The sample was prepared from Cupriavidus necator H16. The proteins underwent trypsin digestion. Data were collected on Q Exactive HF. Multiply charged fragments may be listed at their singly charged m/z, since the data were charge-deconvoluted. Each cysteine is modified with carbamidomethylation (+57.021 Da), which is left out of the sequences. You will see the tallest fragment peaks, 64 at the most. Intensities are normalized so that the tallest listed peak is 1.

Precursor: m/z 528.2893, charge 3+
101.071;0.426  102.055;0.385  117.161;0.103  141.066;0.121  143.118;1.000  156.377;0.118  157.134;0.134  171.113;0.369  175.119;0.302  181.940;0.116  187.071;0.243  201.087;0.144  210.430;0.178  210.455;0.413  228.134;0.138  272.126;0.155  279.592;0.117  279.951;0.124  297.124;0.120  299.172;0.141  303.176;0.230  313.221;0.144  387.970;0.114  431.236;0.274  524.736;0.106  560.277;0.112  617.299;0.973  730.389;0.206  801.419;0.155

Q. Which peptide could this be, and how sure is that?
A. GLGLQIAEALGEQGAR
Conf.: almost certain

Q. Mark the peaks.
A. 175.119 is y1 | 303.176 is y3 | 431.236 is y4 | 560.277 is y5 | 617.299 is y6 | 730.389 is y7 | 801.419 is y8 | 171.113 is b2 | 228.134 is b3 | 272.126 is y5-NH3 2+ | 143.118 is a2 | 187.071 is GE internal | 201.087 is AE internal | 299.172 is GLQ internal | 101.071 is Q immonium | 102.055 is E immonium

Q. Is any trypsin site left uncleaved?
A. The peptide contains none.

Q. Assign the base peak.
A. The ion a2 accounts for m/z 143.118: the first 2 residues (GL), charge 1+, minus CO.